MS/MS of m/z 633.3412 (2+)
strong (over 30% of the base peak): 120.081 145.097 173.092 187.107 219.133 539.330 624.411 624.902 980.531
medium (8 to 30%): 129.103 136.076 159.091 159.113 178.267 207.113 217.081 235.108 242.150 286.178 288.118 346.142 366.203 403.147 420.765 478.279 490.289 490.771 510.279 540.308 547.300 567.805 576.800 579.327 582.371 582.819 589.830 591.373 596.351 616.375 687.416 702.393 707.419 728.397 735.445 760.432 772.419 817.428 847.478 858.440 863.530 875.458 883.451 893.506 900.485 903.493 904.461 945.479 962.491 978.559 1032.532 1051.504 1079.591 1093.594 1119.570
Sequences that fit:
1. TADDKKLQFSL - 99%
Formula: C56H92N14O19
Calculated mass: 1264.6663 Da
Precursor mass error: +1.2 ppm
Explained intensity: 33%
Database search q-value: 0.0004
From protein: Transcription factor BTF3 (BTF3, P20290)
Organism: Homo sapiens
Stretches of unproven order: K6-L7, S10-L11
Annotation:
m/z 219.133: y2
m/z 366.203: y3
m/z 735.445: y6
m/z 863.530: y7
m/z 978.559: y8
m/z 1093.594: y9
m/z 547.300: y9^2
m/z 582.819: y10^2
m/z 173.092: b2
m/z 288.118: b3
m/z 403.147: b4
m/z 772.419: b7
m/z 900.485: b8
m/z 883.451: b8-NH3
m/z 145.097: a2
m/z 120.081: imm(F)
Apparently also in the isolation window: SVVSWKTGVFR (2+, m/z 633.35): b2 187.107, b3 286.178, y4 478.279, y5 579.327, y6 707.419, y7 893.506, y8 980.531

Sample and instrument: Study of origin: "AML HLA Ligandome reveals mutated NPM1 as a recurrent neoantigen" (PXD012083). The sample was sourced from Homo sapiens. The sample: clinical group: acute myeloid leukemia; extract: HLA-bound peptides (immunoprecipitation). Protease digestion: not performed. Spectra were acquired by HCD fragmentation.